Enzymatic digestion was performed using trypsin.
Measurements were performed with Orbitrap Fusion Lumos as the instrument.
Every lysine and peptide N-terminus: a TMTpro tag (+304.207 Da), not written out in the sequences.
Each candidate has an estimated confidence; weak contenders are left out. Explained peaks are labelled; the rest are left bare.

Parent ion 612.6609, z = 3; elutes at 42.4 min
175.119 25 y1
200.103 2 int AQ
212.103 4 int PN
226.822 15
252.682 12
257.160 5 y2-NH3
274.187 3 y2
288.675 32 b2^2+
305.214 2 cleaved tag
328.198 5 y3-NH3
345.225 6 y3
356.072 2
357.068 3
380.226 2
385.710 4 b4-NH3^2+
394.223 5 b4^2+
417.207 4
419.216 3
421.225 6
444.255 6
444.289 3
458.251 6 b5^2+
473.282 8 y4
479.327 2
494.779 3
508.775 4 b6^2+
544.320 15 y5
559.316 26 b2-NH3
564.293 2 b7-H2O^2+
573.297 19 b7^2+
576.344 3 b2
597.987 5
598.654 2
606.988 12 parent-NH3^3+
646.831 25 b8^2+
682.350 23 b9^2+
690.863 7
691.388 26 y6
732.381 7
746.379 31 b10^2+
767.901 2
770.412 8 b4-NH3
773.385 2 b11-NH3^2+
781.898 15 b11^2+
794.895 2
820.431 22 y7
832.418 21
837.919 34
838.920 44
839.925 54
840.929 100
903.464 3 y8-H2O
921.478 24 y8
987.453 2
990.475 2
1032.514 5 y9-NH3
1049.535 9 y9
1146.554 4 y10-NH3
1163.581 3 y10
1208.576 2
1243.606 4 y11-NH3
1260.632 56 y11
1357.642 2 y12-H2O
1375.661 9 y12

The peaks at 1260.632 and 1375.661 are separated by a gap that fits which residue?
A gap of 115.029 fits aspartate (D), residue mass 115.027.

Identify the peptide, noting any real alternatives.
1. RDPNQTEFAQAVR: 0.99

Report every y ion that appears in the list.
y1, y2, y3, y4, y5, y6, y7, y8, y9, y10, y11 and y12.